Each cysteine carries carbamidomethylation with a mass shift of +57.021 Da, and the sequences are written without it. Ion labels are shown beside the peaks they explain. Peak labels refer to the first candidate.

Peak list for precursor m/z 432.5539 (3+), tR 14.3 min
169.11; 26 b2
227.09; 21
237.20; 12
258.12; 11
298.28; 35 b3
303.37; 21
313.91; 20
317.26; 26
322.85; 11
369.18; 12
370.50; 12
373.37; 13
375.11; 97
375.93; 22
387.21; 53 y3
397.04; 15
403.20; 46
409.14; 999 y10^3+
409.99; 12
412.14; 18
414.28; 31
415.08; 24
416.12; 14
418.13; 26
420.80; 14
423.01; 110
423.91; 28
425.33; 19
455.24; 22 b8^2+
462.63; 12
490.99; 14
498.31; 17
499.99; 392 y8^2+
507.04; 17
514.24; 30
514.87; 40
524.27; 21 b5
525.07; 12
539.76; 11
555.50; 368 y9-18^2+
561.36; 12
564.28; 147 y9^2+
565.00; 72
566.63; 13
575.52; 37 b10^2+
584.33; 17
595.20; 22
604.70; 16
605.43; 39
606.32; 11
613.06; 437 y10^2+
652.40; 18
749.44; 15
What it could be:
1. APEPEKQEPE[Methyl]K, 0.80

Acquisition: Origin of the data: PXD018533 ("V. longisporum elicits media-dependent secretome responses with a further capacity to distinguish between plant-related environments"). Taxonomy: Verticillium longisporum. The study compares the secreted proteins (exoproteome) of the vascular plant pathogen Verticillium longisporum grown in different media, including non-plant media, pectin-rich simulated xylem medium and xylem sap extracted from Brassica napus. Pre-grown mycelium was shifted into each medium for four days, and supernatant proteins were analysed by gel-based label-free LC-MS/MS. Experimental condition: strain: Vl43; material: culture supernatant (exoproteome); medium: simulated xylem medium; time: 4 days in test medium after 4 days pre-culture. Proteins were subjected to digestion with trypsin. The measurements used LTQ Orbitrap Velos as the mass spectrometer and CID for fragmentation. MS2 resolution: low (0.5 m/z tolerance).